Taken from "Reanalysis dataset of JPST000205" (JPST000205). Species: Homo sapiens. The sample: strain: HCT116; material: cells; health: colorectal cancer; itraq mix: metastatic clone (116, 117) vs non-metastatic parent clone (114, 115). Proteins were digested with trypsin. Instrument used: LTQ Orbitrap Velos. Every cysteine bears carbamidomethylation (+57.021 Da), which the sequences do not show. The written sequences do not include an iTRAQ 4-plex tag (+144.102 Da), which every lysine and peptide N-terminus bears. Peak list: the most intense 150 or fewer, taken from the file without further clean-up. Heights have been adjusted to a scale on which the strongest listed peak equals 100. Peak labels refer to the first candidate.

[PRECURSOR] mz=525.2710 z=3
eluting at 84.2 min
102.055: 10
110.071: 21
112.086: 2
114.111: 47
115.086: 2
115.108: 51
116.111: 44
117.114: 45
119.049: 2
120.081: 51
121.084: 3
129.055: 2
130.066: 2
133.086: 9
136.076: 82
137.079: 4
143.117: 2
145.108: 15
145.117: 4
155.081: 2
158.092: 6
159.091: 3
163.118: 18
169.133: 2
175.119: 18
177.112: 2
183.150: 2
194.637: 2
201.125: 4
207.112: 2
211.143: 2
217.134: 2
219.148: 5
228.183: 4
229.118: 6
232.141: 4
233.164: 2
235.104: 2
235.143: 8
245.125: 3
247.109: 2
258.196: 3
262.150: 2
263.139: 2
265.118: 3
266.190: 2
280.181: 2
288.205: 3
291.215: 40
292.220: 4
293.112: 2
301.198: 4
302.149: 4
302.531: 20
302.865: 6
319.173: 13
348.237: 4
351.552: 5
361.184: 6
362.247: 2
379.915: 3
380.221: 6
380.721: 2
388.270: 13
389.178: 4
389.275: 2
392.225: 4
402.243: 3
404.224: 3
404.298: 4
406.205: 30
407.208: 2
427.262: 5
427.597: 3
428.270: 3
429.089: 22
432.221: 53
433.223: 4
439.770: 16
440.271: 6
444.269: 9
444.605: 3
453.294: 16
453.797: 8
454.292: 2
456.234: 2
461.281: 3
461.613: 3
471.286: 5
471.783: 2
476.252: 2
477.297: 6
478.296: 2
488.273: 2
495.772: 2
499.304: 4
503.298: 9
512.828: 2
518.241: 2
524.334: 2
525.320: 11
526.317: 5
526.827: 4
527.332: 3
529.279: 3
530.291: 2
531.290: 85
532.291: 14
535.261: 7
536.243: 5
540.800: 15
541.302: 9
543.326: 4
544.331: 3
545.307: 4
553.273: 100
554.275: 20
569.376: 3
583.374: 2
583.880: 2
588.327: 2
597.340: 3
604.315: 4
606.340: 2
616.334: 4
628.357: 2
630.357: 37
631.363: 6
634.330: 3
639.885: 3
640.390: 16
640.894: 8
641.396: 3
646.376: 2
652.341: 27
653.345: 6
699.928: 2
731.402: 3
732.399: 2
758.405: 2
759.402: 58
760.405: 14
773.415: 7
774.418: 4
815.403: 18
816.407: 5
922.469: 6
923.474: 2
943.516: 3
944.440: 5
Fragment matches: y1 (175.119); y2 (262.150); y3 (319.173); y4 (406.205); y5 (553.273); y6 (652.341); y7 (815.403); y8 (944.440); b1 (232.141); b2 (361.184); b3 (432.221); b4 (531.290); b5 (630.357); b6 (759.402); b7 (922.469); y1-NH3 (158.092); y2-NH3 (245.125); y3-NH3 (302.149); y4-NH3 (389.178); y5-H2O (535.261); y5-NH3 (536.243); y6-H2O (634.330); a3 (404.224); a4 (503.298); a6 (731.402); internal-VE-CO (201.125); internal-VE (229.118); internal-YV-CO (235.143); internal-YV (263.139); internal-EY-CO (265.118); internal-EY (293.112); E immonium (102.055); R-NH3 immonium (112.086); F immonium (120.081); Y immonium (136.076); intact tag (145.108); tag reporter (114.111); tag reporter (115.108); tag reporter (116.111); tag reporter (117.114); F immonium M+1 (121.084); Y immonium M+1 (137.079); y4 M+1 (407.208); b3 M+1 (433.223); b4 M+1 (532.291); y5 M+1 (554.275); b5 M+1 (631.363); y6 M+1 (653.345); a6 M+1 (732.399); b6 M+1 (760.405); y7 M+1 (816.407); b7 M+1 (923.474)
Candidate sequences:
- SEAVVEYVFSGSR, probability 0.99
Elemental formula: C67[13C]3H108N17[15N]O23
Calculated mass: 1572.7906 Da
Organism: Homo sapiens
Precursor neutral mass: 1572.791 Da
Stretches of unproven order: none